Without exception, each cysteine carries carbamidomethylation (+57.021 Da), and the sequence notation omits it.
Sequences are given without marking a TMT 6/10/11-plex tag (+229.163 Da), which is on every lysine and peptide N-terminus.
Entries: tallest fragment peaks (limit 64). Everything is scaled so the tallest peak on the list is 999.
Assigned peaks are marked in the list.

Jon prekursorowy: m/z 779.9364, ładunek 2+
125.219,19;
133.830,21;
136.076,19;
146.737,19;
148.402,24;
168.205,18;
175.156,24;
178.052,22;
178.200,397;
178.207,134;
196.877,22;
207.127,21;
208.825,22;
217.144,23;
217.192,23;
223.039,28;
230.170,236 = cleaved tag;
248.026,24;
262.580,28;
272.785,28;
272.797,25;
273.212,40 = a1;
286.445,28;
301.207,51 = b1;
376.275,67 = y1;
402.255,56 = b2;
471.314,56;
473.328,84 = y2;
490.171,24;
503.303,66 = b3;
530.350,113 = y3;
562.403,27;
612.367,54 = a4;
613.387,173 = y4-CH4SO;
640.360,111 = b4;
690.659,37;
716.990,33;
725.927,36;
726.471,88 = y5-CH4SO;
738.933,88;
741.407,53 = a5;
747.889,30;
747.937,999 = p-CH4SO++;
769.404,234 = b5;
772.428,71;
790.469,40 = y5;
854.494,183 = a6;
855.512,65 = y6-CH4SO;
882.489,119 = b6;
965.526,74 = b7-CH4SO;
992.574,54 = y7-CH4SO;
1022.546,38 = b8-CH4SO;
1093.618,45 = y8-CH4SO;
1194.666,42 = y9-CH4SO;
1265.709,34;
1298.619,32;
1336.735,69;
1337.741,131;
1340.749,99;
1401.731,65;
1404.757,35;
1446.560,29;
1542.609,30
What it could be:
- ATTHEIM(ox)GPK (confident, 99%)
Molecular formula: C62[13C]8H117N15[15N]2O20S | Mass error: -0.5 ppm | Explained intensity: 62% | Bond coverage: 9 of 9 | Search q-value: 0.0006 | Source protein: Phosphatidylinositol-binding clathrin assembly protein (Picalm, Q7M6Y3) | Location: 29-38 | Organism: Mus musculus | Observed mass: 1557.858 Da | Order not shown by the fragments: none

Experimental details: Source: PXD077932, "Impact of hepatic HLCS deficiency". Organism of origin: Mus musculus. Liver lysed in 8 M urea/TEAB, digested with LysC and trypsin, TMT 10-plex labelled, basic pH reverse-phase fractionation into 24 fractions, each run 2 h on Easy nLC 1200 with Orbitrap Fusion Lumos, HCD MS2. Experimental condition: run type: fraction series; material: liver; genotype: Hlcs floxed; time: 24 h fasted; tmt mix: eGFP-injected control and iCre-injected Hlcs liver knockout; fraction: 13. Proteins were subjected to digestion with trypsin. Acquired on Orbitrap Fusion Lumos with HCD.